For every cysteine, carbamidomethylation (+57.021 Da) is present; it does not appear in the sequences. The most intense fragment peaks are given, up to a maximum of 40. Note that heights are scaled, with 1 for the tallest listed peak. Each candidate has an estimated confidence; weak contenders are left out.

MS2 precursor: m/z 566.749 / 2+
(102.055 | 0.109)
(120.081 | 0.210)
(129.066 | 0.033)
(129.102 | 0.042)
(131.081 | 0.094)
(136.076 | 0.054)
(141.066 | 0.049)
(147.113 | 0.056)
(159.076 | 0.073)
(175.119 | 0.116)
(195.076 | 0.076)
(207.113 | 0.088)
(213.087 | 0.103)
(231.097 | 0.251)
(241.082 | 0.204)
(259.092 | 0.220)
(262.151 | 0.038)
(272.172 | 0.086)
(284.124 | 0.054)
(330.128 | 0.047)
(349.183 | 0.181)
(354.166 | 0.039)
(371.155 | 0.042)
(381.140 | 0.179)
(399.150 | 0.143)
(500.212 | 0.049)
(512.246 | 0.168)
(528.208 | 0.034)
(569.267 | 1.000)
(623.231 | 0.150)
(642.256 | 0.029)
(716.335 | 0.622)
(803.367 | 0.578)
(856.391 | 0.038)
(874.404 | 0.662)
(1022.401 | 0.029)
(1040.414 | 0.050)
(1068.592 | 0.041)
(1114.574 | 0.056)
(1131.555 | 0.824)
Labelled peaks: 175.119 (y1) | 262.151 (y2) | 349.183 (y3) | 512.246 (y4) | 569.267 (y5) | 716.335 (y6) | 803.367 (y7) | 874.404 (y8) | 259.092 (b2) | 330.128 (b3) | 856.391 (y8-H2O) | 241.082 (b2-H2O) | 399.150 (b4-H2O) | 102.055 (a1) | 231.097 (a2) | 131.081 (internal AS-CO) | 141.066 (internal AS-H2O) | 159.076 (internal AS) | 120.081 (immonium F) | 136.076 (immonium Y)
Top hit: EEASFGYSSR
Confidence: 0.99
PTMs: none
Chemical formula: C48H69N13O19
Calculated monoisotopic mass: 1131.4833 Da
Share of listed intensity explained: 70%
Bonds covered: 8 of 9
Order not shown by the fragments: none

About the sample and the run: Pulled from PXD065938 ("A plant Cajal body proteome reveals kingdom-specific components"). Organism: Nicotiana benthamiana. Recorded for this sample: material: leaf nuclear fractions and isolated Cajal bodies; extract: fluorescence-activated sorted nuclei and particles, crosslink reversed; method: label-free, Orbitrap Exploris 480, top20 HCD; pooled peak list. Peptides were produced with trypsin as the protease. Fragment peaks have been charge-reduced to 1+ wherever their charge could be determined.